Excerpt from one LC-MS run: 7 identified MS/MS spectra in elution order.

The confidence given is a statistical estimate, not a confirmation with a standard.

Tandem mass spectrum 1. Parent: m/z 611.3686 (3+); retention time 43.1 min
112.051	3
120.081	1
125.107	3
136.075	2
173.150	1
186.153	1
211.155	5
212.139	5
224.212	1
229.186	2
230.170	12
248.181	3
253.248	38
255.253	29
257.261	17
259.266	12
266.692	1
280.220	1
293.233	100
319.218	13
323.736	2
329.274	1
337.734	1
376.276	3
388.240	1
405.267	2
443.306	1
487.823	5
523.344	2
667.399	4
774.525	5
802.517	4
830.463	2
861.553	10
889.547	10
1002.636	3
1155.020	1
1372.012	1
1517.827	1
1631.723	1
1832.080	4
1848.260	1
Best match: [+229.1629]-K[+229.1629]SQSLYGSFK[+229.1629] [90%]
Cleavages seen: 7 of 9
Organism: Pisum sativum
Peak annotations:
376.276: y1
523.344: y2
667.399: y4
830.463: y5
337.734: b2++
802.517: b3
889.547: b4
1002.636: b5
774.525: a3
861.553: a4
1832.080: parent
120.081: imm(F)
136.075: imm(Y)
230.170: intact tag

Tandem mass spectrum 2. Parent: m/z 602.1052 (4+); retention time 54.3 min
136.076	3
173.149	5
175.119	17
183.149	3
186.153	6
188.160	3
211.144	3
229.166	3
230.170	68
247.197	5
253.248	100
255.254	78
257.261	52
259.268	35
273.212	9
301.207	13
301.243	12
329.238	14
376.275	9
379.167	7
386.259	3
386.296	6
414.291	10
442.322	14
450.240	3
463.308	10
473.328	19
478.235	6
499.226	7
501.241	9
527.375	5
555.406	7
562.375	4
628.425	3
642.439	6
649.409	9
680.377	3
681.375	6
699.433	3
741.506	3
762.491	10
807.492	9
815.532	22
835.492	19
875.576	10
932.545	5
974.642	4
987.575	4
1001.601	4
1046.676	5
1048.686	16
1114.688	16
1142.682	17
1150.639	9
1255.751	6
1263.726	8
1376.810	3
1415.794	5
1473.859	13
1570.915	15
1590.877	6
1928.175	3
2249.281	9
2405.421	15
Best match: [+229.1629]-C[+45.9877]VK[+229.1629]PPIIYGDVSRPK[+229.1629] [90%]
Peak annotations:
376.275: y1
473.328: y2
815.532: y5
987.575: y7
1150.639: y8
1263.726: y9
1376.810: y10
1473.859: y11
1570.915: y12
1928.175: y13
379.167: b1
478.235: b2
835.492: b3
932.545: b4
1142.682: b6
1590.877: b10
699.433: y4-NH3
450.240: a2
807.492: a3
1114.688: a6
136.076: imm(Y)
230.170: intact tag
Likely also present: [+229.1629]-VLLSVSK[+229.1629], charge 2, m/z 602.41; its peaks: b2 442.322, y2 463.308, b3 555.406, y3 562.375, b4 642.439, y4 649.409, b5 741.506, y5 762.491, y6 875.576

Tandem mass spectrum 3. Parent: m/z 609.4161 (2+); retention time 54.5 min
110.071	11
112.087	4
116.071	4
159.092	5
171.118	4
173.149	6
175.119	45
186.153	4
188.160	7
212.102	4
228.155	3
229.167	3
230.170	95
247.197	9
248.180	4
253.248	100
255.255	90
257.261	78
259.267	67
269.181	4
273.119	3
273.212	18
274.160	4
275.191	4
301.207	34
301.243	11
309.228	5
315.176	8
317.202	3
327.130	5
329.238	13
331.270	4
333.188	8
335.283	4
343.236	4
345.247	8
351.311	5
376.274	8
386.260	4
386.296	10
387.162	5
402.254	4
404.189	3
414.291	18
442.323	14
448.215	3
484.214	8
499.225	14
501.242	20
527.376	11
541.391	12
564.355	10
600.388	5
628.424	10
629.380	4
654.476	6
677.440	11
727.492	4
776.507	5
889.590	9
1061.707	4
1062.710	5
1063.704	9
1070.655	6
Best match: [+229.1629]-VLVLSTK[+229.1629] [90%]
Cleavages seen: 5 of 6
Organism: Pisum sativum
Peak annotations:
376.274: y1
564.355: y3
677.440: y4
776.507: y5
889.590: y6
329.238: b1
442.323: b2
541.391: b3
654.476: b4
301.243: a1
230.170: intact tag

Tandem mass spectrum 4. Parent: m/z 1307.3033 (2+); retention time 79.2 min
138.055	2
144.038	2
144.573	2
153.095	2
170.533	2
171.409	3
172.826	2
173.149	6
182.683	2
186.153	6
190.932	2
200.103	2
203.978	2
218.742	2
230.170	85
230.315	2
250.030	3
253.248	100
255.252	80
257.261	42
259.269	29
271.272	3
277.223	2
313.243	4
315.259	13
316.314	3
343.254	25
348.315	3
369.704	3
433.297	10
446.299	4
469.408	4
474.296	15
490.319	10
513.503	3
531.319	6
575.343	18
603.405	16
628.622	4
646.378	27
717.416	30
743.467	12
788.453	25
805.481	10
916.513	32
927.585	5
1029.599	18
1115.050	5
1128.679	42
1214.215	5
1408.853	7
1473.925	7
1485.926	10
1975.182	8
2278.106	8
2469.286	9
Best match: [+229.1629]-IMTAAAQLVK[+229.1629]PVSLELGGK[+229.1629] [99%]
Cleavages seen: 12 of 18
Organism: Pisum sativum
Peak annotations:
433.297: y2
490.319: y3
603.405: y4
343.254: b1
474.296: b2
575.343: b3
646.378: b4
717.416: b5
788.453: b6
916.513: b7
1029.599: b8
1485.926: b10
743.467: b10++
315.259: a1
446.299: a2
230.170: intact tag

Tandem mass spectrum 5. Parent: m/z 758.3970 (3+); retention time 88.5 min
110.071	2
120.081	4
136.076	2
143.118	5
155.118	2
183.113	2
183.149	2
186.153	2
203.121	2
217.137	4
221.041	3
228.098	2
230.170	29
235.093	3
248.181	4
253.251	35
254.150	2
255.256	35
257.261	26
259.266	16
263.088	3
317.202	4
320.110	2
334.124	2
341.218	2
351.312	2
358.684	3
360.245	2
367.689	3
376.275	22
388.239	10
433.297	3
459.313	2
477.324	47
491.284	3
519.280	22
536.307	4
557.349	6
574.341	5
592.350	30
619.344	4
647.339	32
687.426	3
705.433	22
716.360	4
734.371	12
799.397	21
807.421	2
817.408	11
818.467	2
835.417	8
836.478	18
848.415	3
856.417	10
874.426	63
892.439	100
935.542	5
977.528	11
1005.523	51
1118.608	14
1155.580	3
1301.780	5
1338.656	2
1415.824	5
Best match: [+229.1629]-SAMQSTGILC[+45.9877]AVMLDTK[+229.1629] [90%]
Organism: Pisum sativum
Peak annotations:
376.275: y1
477.324: y2
592.350: y3
705.433: y4
836.478: y5
935.542: y6
1155.580: y8
317.202: b1
388.239: b2
519.280: b3
647.339: b4
734.371: b5
835.417: b6
892.439: b7
1005.523: b8
1118.608: b9
459.313: y2-H2O
574.341: y3-H2O
687.426: y4-H2O
818.467: y5-H2O
716.360: b5-H2O
817.408: b6-H2O
874.426: b7-H2O
360.245: a2
491.284: a3
619.344: a4
807.421: a6
977.528: a8
221.041: internal C[+45.9877]A
235.093: internal LC[+45.9877]-CO
263.088: internal LC[+45.9877]
320.110: internal C[+45.9877]AV
334.124: internal LC[+45.9877]A
230.170: intact tag

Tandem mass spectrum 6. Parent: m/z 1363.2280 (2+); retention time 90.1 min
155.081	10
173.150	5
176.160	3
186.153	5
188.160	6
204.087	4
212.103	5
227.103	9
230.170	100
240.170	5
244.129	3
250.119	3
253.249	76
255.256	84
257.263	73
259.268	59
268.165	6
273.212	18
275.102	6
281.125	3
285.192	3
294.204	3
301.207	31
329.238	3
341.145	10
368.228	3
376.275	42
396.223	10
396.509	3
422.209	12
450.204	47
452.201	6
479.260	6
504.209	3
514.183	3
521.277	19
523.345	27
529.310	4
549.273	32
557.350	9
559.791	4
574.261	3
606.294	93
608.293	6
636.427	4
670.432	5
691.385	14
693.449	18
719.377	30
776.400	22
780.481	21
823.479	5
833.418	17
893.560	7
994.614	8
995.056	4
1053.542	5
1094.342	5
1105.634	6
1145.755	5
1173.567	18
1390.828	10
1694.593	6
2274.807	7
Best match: [+229.1629]-AC[+45.9877]VGIGGPENYPGIQTLSGLFK[+229.1629] [90%]
Peak annotations:
376.275: y1
523.345: y2
636.427: y3
693.449: y4
780.481: y5
893.560: y6
994.614: y7
301.207: b1
450.204: b2
549.273: b3
606.294: b4
719.377: b5
776.400: b6
833.418: b7
1173.567: b10
1105.634: y8-NH3
273.212: a1
422.209: a2
521.277: a3
691.385: a5
155.081: internal GP
212.103: internal GGP
227.103: internal PE
268.165: internal PGI
341.145: internal PEN
396.223: internal PGIQ
504.209: internal PENY
230.170: intact tag

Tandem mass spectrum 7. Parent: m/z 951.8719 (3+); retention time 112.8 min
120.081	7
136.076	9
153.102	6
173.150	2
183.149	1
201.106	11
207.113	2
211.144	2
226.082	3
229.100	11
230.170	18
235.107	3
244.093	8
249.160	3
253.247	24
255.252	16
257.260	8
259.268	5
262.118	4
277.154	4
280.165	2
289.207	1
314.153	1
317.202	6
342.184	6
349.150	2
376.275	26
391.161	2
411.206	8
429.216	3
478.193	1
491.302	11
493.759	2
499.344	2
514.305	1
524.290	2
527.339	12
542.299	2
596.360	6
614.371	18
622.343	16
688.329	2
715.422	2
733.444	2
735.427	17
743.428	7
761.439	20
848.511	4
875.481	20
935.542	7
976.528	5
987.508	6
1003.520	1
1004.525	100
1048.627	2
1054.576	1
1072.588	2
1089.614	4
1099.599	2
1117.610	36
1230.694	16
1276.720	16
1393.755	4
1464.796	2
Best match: [+229.1629]-SPLSFNEIIYALPMLSILMDK[+229.1629] [99%]
Cleavages seen: 18 of 20
Organism: Pisum sativum
Peak annotations:
376.275: y1
491.302: y2
622.343: y3
735.427: y4
848.511: y5
935.542: y6
1048.627: y7
1276.720: y9
317.202: b1
527.339: b3
614.371: b4
761.439: b5
875.481: b6
1004.525: b7
1117.610: b8
1230.694: b9
1393.755: b10
1464.796: b11
596.360: b4-H2O
743.428: b5-H2O
1099.599: b8-H2O
289.207: a1
499.344: a3
733.444: a5
976.528: a7
1089.614: a8
183.149: internal PL-CO
201.106: internal PM-CO
207.113: internal SF-CO
211.144: internal PL
226.082: internal NE-H2O
229.100: internal PM
235.107: internal SF
244.093: internal NE
249.160: internal IY-CO
262.118: internal FN
277.154: internal IY
342.184: internal LPM
349.150: internal SFN
391.161: internal FNE
429.216: internal PMLS
478.193: internal SFNE
542.299: internal PMLSI
688.329: internal PLSFNE
120.081: imm(F)
136.076: imm(Y)
230.170: intact tag

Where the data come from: The sample was sourced from Lathyrus oleraceus subsp. oleraceus. The sample: material: seed protein isolate. Digestion: trypsin. Instrument for these spectra: Q Exactive.